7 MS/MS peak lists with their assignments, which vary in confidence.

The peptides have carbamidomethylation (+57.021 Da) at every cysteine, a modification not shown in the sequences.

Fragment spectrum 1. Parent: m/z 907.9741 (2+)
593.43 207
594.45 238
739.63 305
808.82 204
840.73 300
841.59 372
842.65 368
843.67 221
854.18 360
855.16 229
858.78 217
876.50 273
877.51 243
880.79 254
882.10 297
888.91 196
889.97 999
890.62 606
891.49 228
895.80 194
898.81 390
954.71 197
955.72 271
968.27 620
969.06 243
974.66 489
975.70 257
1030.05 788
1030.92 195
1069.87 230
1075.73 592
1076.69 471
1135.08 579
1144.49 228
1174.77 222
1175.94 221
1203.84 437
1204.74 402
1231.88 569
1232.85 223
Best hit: GALLEVGVTPDFGFTYK via the M+1 peak
ID confidence: likely
Fragment assignments: 739.63 b8, 840.73 b9, 898.81 prec-H2O 2+, 974.66 y8, 975.70 y8 13C, 1075.73 y9, 1076.69 y9 13C, 1174.77 y10, 1231.88 y11, 1232.85 y11 13C

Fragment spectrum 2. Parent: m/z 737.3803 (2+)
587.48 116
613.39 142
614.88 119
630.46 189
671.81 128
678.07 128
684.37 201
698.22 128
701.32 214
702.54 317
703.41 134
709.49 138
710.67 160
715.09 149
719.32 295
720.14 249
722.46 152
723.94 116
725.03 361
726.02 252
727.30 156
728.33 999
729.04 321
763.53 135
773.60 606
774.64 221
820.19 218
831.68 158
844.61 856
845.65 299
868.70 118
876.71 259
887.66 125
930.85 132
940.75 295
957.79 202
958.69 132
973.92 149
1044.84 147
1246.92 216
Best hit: LNSN(+0.98)SLAADANALAK
ID confidence: toss-up
Other possibilities: LN(+0.98)SNSLAADANALAK, toss-up
Fragment assignments for the leading candidate: 587.48 y6, 613.39 b6-NH3, 630.46 b6, 702.54 y7, 703.41 y7 13C, 728.33 prec-H2O 2+, 773.60 y8, 774.64 y8 13C, 844.61 y9, 845.65 y9 13C, 887.66 b9, 957.79 y10, 958.69 y10 13C, 1044.84 y11

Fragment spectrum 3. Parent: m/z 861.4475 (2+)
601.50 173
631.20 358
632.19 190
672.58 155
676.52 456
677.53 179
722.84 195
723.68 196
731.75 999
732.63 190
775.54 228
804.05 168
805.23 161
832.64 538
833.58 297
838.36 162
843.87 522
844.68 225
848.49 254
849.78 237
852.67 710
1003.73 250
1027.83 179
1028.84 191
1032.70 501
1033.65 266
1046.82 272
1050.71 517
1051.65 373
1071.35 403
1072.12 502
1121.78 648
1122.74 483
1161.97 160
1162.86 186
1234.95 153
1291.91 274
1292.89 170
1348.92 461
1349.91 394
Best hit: LFIGGLAW(+31.99)GVDDGTLR
ID confidence: very likely
PTMs: dioxidation on W8; Matched intensity: 59%; Bonds covered: 9 of 15; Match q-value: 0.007; From protein: RRM domain-containing protein (SELMODRAFT_140819, D8QSR9); Residues: 12-27; Protein's organism: Selaginella moellendorffii; Residues whose order the peaks leave open: L1-F2, D11-R16
Fragment assignments: 601.50 b6, 672.58 b7, 676.52 y6, 677.53 y6 13C, 731.75 y14 2+, 775.54 y7, 832.64 y8, 833.58 y8 13C, 852.67 prec-H2O 2+, 1028.84 b10-H2O, 1046.82 b10, 1050.71 y9, 1051.65 y9 13C, 1121.78 y10, 1122.74 y10 13C, 1234.95 y11, 1291.91 y12, 1292.89 y12 13C, 1348.92 y13, 1349.91 y13 13C

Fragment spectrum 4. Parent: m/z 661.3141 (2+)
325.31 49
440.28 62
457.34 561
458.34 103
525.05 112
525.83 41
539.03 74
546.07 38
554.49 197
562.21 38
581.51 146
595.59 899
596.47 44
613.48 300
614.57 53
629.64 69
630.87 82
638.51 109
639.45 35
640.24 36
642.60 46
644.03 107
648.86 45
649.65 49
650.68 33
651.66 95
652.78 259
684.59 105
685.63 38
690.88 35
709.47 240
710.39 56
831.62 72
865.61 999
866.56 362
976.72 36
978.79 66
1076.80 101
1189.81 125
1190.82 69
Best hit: DVEM(+15.99)FARPNIN
ID confidence: near certain
PTMs: oxidation on M4; Matched intensity: 80%; Bonds covered: 8 of 10; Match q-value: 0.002; From protein: Peroxidase (SELMODRAFT_269699, D8T504); Residues: 88-98; Protein's organism: Selaginella moellendorffii; Residues whose order the peaks leave open: D1-V2, P8-N9
Fragment assignments: 440.28 y4-NH3, 457.34 y4, 458.34 y4 13C, 554.49 y9 2+, 595.59 b10 2+, 613.48 y5, 614.57 y5 13C, 638.51 b5, 639.45 b5 13C, 652.78 prec-H2O 2+, 684.59 y6, 685.63 y6 13C, 709.47 b6, 710.39 b6 13C, 831.62 y7, 865.61 b7, 866.56 b7 13C, 978.79 y8, 1076.80 b9, 1189.81 b10, 1190.82 b10 13C

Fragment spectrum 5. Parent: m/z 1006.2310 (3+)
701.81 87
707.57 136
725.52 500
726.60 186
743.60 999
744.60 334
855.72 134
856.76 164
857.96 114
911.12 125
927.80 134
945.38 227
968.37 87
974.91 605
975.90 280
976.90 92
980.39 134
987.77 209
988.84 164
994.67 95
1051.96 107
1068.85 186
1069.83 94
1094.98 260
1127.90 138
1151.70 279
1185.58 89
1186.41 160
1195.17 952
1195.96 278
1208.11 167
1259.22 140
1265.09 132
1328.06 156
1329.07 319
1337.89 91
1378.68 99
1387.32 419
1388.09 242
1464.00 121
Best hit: IGDITKPETLPPAFDGVHSLVILTSAVPK via the M+1 peak
ID confidence: likely
Fragment assignments: 707.57 b7-H2O, 725.52 b7, 726.60 b7 13C, 911.12 y26 3+, 927.80 y9, 945.38 b18 2+, 974.91 y19 2+, 1068.85 b10, 1069.83 b10 13C, 1094.98 b21 2+, 1127.90 y11, 1208.11 b23 2+, 1265.09 y12

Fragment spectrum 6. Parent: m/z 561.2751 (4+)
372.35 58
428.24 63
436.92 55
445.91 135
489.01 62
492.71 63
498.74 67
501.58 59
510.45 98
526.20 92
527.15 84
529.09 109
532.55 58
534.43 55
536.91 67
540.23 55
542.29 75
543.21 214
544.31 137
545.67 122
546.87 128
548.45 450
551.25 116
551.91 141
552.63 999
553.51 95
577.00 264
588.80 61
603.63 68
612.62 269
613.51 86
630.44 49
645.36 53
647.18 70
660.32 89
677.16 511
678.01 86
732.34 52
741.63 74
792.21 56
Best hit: QW(+3.99)LIDTEEATSPHFGEIHK
ID confidence: long shot
Fragment assignments: 526.20 y4, 545.67 b9 2+, 577.00 y10 2+, 612.62 y11 2+, 660.32 b5, 677.16 y12 2+, 741.63 y13 2+

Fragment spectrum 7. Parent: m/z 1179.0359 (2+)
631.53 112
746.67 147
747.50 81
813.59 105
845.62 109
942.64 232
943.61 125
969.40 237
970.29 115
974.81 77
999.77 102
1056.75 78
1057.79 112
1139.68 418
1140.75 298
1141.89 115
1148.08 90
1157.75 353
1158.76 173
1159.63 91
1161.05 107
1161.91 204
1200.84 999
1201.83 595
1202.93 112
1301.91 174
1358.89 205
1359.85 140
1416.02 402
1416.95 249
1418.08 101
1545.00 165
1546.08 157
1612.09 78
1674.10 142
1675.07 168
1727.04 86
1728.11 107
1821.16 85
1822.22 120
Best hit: PEFYFEEGGTPEEVDWIGQK
ID confidence: near certain
PTMs: none; Matched intensity: 81%; Bonds covered: 11 of 19; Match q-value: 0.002; Residues whose order the peaks leave open: P1-Y4, P11-E12, W16-K20
Fragment assignments: 631.53 y5, 746.67 y6, 747.50 y6 13C, 813.59 b6, 845.62 y7, 942.64 b7, 943.61 b7 13C, 974.81 y8, 999.77 b8, 1056.75 b9, 1139.68 b10-H2O, 1140.75 b10-H2O 13C, 1157.75 b10, 1158.76 b10 13C, 1200.84 y10, 1201.83 y10 13C, 1301.91 y11, 1358.89 y12, 1359.85 y12 13C, 1416.02 y13, 1416.95 y13 13C, 1545.00 y14, 1546.08 y14 13C, 1612.09 b14, 1674.10 y15, 1675.07 y15 13C, 1727.04 b15, 1728.11 b15 13C, 1821.16 y16

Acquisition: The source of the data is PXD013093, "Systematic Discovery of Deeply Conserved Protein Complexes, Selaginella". Sample origin: Selaginella moellendorffii. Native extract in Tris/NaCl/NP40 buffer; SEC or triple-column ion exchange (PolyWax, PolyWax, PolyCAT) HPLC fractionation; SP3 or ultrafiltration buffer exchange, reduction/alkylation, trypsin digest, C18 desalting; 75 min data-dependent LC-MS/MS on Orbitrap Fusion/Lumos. Protein cleavage by trypsin. The measurements were made on Orbitrap Fusion Lumos. Low-resolution MS/MS; allow 0.5 m/z on fragment masses.